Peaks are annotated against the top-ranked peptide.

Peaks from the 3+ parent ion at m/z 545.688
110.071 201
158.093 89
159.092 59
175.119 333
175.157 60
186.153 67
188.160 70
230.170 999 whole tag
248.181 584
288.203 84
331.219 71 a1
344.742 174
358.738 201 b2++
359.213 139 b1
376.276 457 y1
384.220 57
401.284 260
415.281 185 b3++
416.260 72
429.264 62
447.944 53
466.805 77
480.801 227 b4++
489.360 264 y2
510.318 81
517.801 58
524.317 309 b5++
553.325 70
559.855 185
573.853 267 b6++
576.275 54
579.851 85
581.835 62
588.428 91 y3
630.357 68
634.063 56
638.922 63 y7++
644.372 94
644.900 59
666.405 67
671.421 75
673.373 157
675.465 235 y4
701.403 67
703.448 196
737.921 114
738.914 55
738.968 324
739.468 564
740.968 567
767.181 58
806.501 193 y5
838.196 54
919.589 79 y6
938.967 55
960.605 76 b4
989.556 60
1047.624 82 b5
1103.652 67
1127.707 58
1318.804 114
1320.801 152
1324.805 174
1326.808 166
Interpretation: (tmt)-EK(tmt)IMSVIK(tmt) (prob. 99%)
Calculated mass: 1634.0409 Da; Bonds covered: 7 of 7; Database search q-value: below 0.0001

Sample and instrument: The sample was prepared from Mus musculus. Sample details: strain: C57BL/6 background; material: tibialis anterior muscle; health: mixed: healthy and Duchenne muscular dystrophy models; time: 16 weeks of age; multiplexed genotypes: wild type, mdx, mdx52 (3 mice each). The proteins had been digested by trypsin. Acquisition: HCD on Q Exactive.